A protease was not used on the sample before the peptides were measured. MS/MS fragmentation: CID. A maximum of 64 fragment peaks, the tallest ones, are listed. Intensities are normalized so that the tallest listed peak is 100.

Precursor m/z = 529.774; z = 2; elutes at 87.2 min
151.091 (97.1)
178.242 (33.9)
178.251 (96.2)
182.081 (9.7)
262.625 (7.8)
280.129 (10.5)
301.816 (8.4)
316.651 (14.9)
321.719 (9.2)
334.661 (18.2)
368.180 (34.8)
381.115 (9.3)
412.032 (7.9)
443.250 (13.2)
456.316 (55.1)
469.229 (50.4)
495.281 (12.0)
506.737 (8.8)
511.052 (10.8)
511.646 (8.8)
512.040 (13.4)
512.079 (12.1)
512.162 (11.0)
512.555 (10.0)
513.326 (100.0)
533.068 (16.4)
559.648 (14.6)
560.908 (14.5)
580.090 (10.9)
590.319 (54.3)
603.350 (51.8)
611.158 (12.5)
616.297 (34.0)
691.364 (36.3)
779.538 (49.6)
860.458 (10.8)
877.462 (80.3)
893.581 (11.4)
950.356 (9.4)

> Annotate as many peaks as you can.
182.081 → y1 +Y
368.180 → y3 +SV
469.229 → y4 +T
616.297 → y5 +F
443.250 → b4
590.319 → b5 +F
691.364 → b6 +T
877.462 → b8 +SV

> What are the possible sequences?
  LTDIFTSVY - secure, 99%
Probably co-isolated: KTILPLINF, charge 2, m/z 529.83; its peaks: y2 280.129, b4 456.316, y5 603.350, b7 779.538, b8 893.581